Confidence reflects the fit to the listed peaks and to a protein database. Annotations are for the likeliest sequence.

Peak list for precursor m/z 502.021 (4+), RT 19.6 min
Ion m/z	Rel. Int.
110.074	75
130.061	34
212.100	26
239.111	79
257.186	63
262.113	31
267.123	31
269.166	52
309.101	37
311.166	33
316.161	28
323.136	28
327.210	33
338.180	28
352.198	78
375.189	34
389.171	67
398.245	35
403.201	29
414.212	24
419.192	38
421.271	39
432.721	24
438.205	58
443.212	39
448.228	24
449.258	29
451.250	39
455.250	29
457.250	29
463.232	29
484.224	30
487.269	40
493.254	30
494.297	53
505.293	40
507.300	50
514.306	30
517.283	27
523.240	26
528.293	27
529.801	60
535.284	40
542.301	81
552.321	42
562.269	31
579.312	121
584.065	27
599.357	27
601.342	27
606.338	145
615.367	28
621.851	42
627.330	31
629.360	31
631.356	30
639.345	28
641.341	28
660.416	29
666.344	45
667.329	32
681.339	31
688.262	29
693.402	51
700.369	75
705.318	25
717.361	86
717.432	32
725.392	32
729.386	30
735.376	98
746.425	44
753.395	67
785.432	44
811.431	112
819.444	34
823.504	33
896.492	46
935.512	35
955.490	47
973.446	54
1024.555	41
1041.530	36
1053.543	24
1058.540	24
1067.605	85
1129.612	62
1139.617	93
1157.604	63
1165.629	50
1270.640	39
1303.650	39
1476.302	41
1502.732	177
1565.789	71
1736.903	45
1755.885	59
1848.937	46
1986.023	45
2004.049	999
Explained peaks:
y2 +LH	269.166
y5 +VTH	606.338
y6 +E	735.376
y16	1848.937
b4	542.301
b5 +P	639.345
b6 +N	753.395
b10	1157.604
b10^2+	579.312
b12^2+ +IE	700.369
b15 +VTH	1736.903
y6-H2O	717.361
y8-H2O^2+	451.250
b8-H2O	955.490
b9-NH3^2+	535.284
b10-H2O	1139.617
b11-NH3^2+	627.330
a4	514.306
a10	1129.612
internal VTH	338.180
internal THL	352.198
immonium H	110.074
Rank 1: REKQPNYGLAIEVTHLH, probability 99%
PTMs: none | Intensity explained: 26% | Bonds covered: 8 of 16 | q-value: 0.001 | Protein: Bone morphogenetic protein 4 (BMP4, P12644) | Protein positions: 226-242 | Species: Homo sapiens | Neutral mass: 2004.055 Da | Residues whose order the peaks leave open: E2-Q4, Y7-A10, V13-H15, L16-H17

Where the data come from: The sample is from Homo sapiens. Sample conditions: run type: fraction series; strain: IHW09043; material: HLA-homozygous B lymphoblastoid cells; medium: RPMI with 15% fetal bovine serum and sodium pyruvate; extract: HLA-DQ-bound peptides (SPVL3 antibody affinity eluate); fraction: RP-HPLC fraction 21. The samples were not digested with a protease. Instrument of acquisition: TripleTOF 5600.